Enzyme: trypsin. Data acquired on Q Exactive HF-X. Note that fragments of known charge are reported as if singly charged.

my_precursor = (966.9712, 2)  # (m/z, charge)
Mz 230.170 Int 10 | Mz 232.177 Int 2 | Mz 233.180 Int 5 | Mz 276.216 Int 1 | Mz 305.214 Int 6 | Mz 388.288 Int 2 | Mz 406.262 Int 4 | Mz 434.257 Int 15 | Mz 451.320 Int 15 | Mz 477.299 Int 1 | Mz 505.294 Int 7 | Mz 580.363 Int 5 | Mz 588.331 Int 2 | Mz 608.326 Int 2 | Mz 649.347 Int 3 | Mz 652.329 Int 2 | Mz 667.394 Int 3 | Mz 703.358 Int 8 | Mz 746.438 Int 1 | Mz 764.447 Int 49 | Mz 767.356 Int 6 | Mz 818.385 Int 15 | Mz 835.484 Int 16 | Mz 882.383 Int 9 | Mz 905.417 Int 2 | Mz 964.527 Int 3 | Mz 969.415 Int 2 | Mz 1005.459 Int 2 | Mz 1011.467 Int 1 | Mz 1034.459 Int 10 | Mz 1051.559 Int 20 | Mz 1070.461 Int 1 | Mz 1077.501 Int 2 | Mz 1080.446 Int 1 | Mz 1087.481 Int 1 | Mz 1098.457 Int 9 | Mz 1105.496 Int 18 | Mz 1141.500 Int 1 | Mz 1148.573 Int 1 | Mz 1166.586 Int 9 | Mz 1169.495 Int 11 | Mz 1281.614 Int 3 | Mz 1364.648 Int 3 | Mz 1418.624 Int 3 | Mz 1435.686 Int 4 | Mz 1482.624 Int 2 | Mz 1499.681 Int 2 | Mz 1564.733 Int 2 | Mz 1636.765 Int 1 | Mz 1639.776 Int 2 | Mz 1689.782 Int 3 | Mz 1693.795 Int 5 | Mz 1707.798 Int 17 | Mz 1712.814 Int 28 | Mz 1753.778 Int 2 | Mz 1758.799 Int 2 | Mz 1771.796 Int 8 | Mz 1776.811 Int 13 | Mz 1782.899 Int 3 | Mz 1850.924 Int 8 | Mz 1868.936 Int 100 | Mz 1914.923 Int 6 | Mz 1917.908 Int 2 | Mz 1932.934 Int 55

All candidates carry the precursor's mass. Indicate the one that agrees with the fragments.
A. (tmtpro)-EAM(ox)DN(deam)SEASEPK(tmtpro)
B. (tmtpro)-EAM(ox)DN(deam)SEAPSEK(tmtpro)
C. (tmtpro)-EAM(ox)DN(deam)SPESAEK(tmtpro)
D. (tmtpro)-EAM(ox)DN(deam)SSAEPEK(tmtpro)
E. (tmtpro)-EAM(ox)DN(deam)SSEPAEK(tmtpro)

B
Compare the matched b and y ions: 17 for A, 19 for B, 14 for C, 14 for D and 14 for E.

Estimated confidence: 99%
Assigned peaks: 305.214 cleaved tag; 406.262 a(1); 434.257 b(1); 451.320 y(1); 477.299 a(2); 505.294 b(2); 580.363 y(2); 588.331 b(3)-CH4SO; 652.329 b(3); 667.394 y(3); 703.358 b(4)-CH4SO; 746.438 y(4)-H2O; 764.447 y(4); 767.356 b(4); 818.385 b(5)-CH4SO; 835.484 y(5); 882.383 b(5); 905.417 b(6)-CH4SO; 964.527 y(6); 969.415 b(6); 1034.459 b(7)-CH4SO; 1051.559 y(7); 1070.461 a(7); 1080.446 b(7)-H2O; 1098.457 b(7); 1105.496 b(8)-CH4SO; 1141.500 a(8); 1148.573 y(8)-H2O; 1166.586 y(8); 1169.495 b(8); 1281.614 y(9); 1364.648 y(10)-CH4SO; 1418.624 b(11)-CH4SO; 1435.686 y(11)-CH4SO; 1482.624 b(11); 1499.681 y(11); 1932.934 precursor